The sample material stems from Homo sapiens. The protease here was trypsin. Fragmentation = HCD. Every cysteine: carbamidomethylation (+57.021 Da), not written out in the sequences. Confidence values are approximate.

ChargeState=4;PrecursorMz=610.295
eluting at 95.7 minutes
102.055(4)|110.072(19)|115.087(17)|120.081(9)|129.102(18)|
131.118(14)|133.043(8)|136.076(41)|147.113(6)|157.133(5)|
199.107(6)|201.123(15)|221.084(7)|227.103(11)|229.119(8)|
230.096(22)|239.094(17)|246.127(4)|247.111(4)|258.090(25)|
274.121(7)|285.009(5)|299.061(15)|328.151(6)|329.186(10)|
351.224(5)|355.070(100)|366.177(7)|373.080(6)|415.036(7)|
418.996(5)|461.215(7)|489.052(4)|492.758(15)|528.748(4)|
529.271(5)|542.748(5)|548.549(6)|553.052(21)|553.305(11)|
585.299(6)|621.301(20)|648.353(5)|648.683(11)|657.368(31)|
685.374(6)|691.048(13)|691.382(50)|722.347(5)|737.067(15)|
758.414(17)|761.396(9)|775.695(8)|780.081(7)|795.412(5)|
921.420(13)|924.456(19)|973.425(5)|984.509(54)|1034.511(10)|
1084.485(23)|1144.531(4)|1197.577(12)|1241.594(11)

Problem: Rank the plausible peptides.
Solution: ICEGFRASLYPCPETPQERK
Confidence: 0.99

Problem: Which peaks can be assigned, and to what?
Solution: 984.509 -> y8, 136.076 -> immonium Y, 657.368 -> y5, 621.301 -> y10^2+, 129.102 -> y1-H2O, 758.414 -> y6, 492.758 -> y8^2+, 921.420 -> b8, 1197.577 -> b10, 1241.594 -> y10, 329.186 -> y5^2+, 1034.511 -> b9, 120.081 -> immonium F, 775.695 -> y19^3+, 133.043 -> immonium C(cam), 274.121 -> b2, 461.215 -> b8^2+, 147.113 -> y1, 328.151 -> PET internal, 722.347 -> y18^3+, 246.127 -> a2, 1144.531 -> y9, 102.055 -> immonium E